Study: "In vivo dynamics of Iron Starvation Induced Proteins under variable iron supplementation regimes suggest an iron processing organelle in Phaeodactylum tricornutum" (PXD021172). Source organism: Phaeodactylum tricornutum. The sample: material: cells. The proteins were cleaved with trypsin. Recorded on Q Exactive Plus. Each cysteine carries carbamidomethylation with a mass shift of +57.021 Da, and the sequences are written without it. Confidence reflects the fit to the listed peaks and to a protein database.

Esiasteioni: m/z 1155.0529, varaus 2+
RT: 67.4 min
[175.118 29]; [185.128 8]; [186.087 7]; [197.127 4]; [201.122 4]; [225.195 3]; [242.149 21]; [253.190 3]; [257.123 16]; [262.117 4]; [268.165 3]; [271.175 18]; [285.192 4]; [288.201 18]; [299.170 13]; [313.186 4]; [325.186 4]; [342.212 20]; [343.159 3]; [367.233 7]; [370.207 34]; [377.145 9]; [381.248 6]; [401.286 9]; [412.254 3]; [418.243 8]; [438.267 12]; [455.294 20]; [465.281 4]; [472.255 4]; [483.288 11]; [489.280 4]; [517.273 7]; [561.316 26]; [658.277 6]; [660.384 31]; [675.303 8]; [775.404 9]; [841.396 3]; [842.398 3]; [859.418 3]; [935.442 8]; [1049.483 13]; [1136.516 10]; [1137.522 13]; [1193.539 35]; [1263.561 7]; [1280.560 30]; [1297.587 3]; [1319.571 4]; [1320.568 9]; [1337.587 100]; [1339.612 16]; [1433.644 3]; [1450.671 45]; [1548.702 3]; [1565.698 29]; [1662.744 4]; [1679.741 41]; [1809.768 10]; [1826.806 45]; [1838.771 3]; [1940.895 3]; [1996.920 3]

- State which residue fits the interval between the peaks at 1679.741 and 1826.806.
  The separation is 147.065, consistent with phenylalanine (F) at residue mass 147.068.

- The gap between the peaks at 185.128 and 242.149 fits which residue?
  The residue matching the gap of 57.021 is glycine (G), residue mass 57.021.

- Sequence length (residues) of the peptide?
  22 residues in total.

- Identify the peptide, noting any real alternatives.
  1. AIGAGIFNDLGSGSNCDVCIIR (0.99)

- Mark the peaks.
  175.118 y1
185.128 b2
186.087 GAG internal
242.149 b3
262.117 FN internal
271.175 y2-17
285.192 a4
288.201 y2
299.170 IGAG internal
313.186 b4
342.212 a5
343.159 NDL internal
370.207 b5
377.145 FND internal
401.286 y3
455.294 a6
465.281 b6-18
483.288 b6
561.316 y4
660.384 y5
775.404 y6
842.398 b9-17
935.442 y7
1049.483 y8
1136.516 y9
1137.522 y9 iso1
1193.539 y10
1280.560 y11
1319.571 y12-18
1320.568 y12-17
1337.587 y12
1433.644 y13-17
1450.671 y13
1565.698 y14
1679.741 y15
1809.768 y16-17
1826.806 y16
1996.920 y18

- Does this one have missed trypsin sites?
  Zero.

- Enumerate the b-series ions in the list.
  b2, b3, b4, b5 and b6.